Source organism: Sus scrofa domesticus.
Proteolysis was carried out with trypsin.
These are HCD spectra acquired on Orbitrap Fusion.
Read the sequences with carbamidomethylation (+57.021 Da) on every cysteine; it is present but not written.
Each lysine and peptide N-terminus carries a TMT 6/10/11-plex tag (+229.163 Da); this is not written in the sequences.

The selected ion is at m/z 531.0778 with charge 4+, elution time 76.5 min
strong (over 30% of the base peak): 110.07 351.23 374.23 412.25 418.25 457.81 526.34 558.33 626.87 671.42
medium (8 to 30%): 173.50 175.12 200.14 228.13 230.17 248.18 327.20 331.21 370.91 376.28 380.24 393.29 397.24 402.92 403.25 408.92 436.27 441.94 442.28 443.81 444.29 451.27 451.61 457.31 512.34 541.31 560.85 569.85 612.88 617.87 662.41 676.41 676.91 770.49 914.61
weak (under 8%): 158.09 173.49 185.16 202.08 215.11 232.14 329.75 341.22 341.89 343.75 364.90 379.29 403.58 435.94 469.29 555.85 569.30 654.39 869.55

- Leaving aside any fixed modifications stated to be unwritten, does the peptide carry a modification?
  None.

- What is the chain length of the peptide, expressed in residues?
  15 residues in total.

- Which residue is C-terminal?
  Arginine, symbol R.

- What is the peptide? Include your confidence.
    KVVEHSNVVINLVGR (99%)

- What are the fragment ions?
  110.07 -> imm(H); 158.09 -> y1-NH3; 175.12 -> y1; 200.14 -> IN-CO internal; 202.08 -> SN internal; 215.11 -> y2-NH3; 228.13 -> IN internal; 230.17 -> cleaved tag; 232.14 -> y2; 327.20 -> VIN internal; 331.21 -> y3; 341.22 -> INL internal; 343.75 -> b2++; 351.23 -> b5+++; 380.24 -> b6+++; 393.29 -> b3++; 418.25 -> b7+++; 444.29 -> y4; 451.27 -> b8+++; 451.61 -> b8+++ M+1; 457.81 -> b4++; 526.34 -> b5++; 541.31 -> y5-NH3; 558.33 -> y5; 560.85 -> b6-H2O++; 569.85 -> b6++; 617.87 -> b7-H2O++; 626.87 -> b7++; 654.39 -> y6-NH3; 671.42 -> y6; 676.41 -> b8++; 676.91 -> b8++ M+1; 770.49 -> y7; 869.55 -> y8; 914.61 -> b4

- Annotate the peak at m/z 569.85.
  That peak, m/z 569.85, is b6++: the first 6 residues (KVVEHS), charge 2+.

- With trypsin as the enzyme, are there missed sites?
  Uncut after K1; total 1.

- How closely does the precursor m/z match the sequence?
  Calculated m/z 531.0782 implies an error of -0.7 ppm.

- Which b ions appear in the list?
  b2, b3, b4, b5, b6, b7 and b8.